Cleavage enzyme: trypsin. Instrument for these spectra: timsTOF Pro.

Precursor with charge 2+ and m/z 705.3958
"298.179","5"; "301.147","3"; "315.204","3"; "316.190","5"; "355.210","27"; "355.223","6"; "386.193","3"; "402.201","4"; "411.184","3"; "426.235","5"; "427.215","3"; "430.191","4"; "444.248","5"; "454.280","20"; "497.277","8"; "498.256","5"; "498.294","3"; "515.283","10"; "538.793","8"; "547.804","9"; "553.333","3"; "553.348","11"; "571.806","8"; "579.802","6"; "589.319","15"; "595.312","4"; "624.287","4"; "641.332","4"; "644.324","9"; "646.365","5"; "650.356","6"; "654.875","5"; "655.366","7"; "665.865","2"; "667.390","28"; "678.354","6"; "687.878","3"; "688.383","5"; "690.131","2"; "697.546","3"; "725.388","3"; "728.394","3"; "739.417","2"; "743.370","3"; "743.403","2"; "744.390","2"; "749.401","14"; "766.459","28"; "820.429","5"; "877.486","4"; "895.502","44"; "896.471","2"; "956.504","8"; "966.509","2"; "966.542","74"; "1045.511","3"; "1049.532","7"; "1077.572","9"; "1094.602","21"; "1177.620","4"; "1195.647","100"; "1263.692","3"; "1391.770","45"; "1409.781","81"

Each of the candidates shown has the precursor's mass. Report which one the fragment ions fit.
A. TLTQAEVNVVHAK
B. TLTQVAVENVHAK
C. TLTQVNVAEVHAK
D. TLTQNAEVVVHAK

Answer: A, TLTQAEVNVVHAK.

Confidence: almost certain
What each peak is: {"y3": 355.210, "y4": 454.280, "y5": 553.348, "y6": 667.390, "y7": 766.459, "y8": 895.502, "y9": 966.542, "y10": 1094.602, "y10++": 547.804, "y11": 1195.647, "y12++": 654.875, "b3": 316.190, "b4": 444.248, "b5": 515.283, "b6": 644.324, "b7": 743.403, "b9": 956.504, "b12": 1263.692, "y6-NH3": 650.356, "y8-H2O": 877.486, "y10-NH3": 1077.572, "y10-H2O++": 538.793, "y11-H2O++": 589.319, "y12-NH3++": 646.365, "b3-H2O": 298.179, "b4-H2O": 426.235, "b4-NH3": 427.215, "b5-H2O": 497.277, "b5-NH3": 498.256, "b7-H2O": 725.388, "parent": 1409.781}